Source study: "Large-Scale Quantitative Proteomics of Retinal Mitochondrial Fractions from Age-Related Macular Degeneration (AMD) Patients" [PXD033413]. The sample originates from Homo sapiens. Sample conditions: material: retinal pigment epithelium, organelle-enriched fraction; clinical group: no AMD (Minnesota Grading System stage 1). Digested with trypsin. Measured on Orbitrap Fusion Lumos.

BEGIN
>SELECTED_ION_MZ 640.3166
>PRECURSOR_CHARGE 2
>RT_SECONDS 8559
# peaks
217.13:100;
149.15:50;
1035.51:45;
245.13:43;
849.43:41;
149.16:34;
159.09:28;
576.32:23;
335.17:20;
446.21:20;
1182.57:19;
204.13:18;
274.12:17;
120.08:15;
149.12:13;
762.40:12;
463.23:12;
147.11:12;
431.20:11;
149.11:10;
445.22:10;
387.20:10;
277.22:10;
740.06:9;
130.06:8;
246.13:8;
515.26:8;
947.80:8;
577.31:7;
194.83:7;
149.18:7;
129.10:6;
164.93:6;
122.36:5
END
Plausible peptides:
1. PFWSWLQMGK | very strong
PTMs: none | Molecular formula: C63H86N14O13S | Theoretical neutral mass: 1278.6219 Da | Intensity explained: 72% | Backbone bonds with an ion: 9 of 9 | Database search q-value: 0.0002 | Source protein: Dolichyl-phosphate beta-glucosyltransferase (ALG5, Q9Y673) | Species: Homo sapiens | Neutral mass: 1278.619 Da | Peptide ends: one end was not made by the enzyme
Ion assignments: 217.13 [a2], 1035.51 [y8], 245.13 [b2], 849.43 [y7], 159.09 [imm(W)], 576.32 [y5], 335.17 [y3], 446.21 [y4-NH3], 1182.57 [y9], 204.13 [y2], 274.12 [internal-WS], 120.08 [imm(F)], 762.40 [y6], 463.23 [y4], 147.11 [y1], 431.20 [b3], 445.22 [y4-H2O], 387.20 [internal-SWL], 515.26 [internal-SWLQ], 129.10 [y1-H2O]